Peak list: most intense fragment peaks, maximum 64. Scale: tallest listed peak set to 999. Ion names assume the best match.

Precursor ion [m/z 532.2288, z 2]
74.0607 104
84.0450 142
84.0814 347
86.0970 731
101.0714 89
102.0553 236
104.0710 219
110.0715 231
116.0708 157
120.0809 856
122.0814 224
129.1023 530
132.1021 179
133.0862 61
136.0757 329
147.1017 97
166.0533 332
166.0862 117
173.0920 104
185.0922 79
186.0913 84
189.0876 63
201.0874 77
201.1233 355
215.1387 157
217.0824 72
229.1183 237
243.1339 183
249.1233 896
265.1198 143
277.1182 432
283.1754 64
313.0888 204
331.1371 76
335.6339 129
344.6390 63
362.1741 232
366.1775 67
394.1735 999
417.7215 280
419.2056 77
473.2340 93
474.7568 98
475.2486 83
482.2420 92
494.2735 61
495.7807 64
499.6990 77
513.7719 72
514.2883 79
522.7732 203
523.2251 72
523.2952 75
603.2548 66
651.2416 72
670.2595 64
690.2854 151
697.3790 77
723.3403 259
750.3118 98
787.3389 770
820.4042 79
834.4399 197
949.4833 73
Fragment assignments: {"Imm-E-H2O": 84.0450, "Imm-E": 102.0553, "Imm-H": 110.0715, "Imm-F": 120.0809, "y2-CH4SO": 201.1233, "a2": 249.1233, "y2": 265.1198, "b2": 277.1182, "y7-CH4SO 2+": 362.1741, "y7 2+": 394.1735, "p-H2O 2+": 523.2251, "y5": 603.2548, "int(PSNSHM[+15.9949])": 670.2595, "y6": 690.2854, "y7-CH4SO": 723.3403, "y7": 787.3389}
Top candidate: FEPSNSHM[+15.9949]V
Assignment confidence: 98%
Close rivals: n/a
Precursor mass error: -0.9 ppm | Bond coverage: 4 of 8 | Protein: Polycomb protein SUZ12 (SUZ12, Q15022) | Position in protein: 237-245 | Measured neutral mass: 1062.443 Da

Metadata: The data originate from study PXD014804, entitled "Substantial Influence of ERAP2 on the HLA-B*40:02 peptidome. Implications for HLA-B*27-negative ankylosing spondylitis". Organism of origin: Homo sapiens. Conditions of this sample: strain: HMy2.C1R transfected with HLA-B*40:02; material: B lymphoblastoid cells; extract: HLA class I-bound peptides (W6/32 immunoaffinity, acid elution). The workflow contained no protease digestion step. The measurements used Q Exactive as the mass spectrometer and HCD for fragmentation.